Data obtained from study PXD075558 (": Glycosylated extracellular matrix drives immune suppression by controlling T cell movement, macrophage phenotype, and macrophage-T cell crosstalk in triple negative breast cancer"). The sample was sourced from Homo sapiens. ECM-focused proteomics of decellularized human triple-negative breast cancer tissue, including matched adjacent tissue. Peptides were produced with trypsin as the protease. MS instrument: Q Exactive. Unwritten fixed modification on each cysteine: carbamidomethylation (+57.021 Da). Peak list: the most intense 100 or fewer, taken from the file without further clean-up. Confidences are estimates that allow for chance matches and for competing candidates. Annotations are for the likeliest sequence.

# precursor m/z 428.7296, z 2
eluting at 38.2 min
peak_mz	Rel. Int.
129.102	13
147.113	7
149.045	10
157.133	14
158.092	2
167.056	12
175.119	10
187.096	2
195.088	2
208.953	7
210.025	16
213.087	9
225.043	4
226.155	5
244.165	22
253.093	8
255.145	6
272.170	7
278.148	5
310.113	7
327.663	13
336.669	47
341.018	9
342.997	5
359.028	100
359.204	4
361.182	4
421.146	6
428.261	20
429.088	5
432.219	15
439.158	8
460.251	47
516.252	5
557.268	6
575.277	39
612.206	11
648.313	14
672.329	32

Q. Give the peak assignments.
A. 157.133 a(2), 158.092 y(1)-17, 175.119 y(1), 213.087 PD internal, 255.145 y(2)-17, 272.170 y(2), 327.663 y(6)-18^2+, 336.669 y(6)^2+, 359.204 y(3), 460.251 y(4), 557.268 y(5)-18, 575.277 y(5), 672.329 y(6)

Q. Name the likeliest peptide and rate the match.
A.
1) IAPDTSPR, 0.99

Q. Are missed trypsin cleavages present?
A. No.

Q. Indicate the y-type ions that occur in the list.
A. y1, y2, y3, y4, y5 and y6.